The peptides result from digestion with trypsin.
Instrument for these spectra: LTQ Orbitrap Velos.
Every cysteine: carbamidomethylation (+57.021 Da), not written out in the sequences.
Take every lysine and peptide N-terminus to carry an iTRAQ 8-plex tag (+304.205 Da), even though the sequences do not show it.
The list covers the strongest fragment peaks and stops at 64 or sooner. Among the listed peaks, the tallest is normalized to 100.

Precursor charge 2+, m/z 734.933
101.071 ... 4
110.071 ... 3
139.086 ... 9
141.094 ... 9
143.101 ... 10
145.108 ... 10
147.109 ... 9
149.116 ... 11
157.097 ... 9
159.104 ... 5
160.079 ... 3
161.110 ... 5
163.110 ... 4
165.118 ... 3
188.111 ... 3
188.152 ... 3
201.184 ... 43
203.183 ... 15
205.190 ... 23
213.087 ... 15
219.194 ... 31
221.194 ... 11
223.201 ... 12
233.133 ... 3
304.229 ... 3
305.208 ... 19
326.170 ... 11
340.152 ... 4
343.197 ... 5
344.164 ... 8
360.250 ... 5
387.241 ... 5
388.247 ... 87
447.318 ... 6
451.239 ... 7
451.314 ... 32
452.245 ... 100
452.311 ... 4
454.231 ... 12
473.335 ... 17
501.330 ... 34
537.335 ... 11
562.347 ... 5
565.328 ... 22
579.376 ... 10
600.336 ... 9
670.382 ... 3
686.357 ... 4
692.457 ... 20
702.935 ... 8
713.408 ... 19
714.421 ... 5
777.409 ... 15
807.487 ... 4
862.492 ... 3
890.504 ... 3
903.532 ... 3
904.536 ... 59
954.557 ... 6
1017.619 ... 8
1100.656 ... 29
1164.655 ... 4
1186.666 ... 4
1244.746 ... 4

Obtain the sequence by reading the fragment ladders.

Taking the precursor at m/z 734.933 with its charge of 2+, we get a neutral mass of 1467.851 Da.

y ladder, starting at 19.018 for water plus a proton, read from the C-terminus:
y1 451.314: +432.296 = K(+304.21)
y2 579.376: +128.062 = Q
y3 692.457: +113.081 = L/I
y4 807.487: +115.030 = D
y5 904.536: +97.049 = P
y6 1017.619: +113.083 = L/I
The last y ion falls 451.24 short of MH+, which corresponds to M(+15.99) with the terminal +304.21

Here is the b series, read from the N-terminus and starting from a proton (1.007):
b1 452.245: +451.238 = M(+15.99) with the terminal +304.21
b2 565.328: +113.083 = L/I
b4 777.409: +212.081 = a gap that may be D + P (this step gives no order)
Spacing between the final b ion and MH+ minus water: 673.44 = a gap (residues unknown)

We match the spectrum to M[Oxidation]IPDLQK, calculated mass 1467.858 Da. The steps do not tell L from I, so the letters chosen there are not shown by the ladders.

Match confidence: secure, 99%
Ion assignments: y_1 at 451.314; y_2 at 579.376; y_3 at 692.457; y_4 at 807.487; y_5 at 904.536; y_6 at 1017.619; b_1 at 452.245; b_2 at 565.328; b_4 at 777.409; y_2-NH3 at 562.347; b_2-CH4SO at 501.330; b_4-CH4SO at 713.408; b_6-CH4SO at 954.557; a_2 at 537.335; prec-CH4SO++ at 702.935; internal IPD at 326.170; Q immonium at 101.071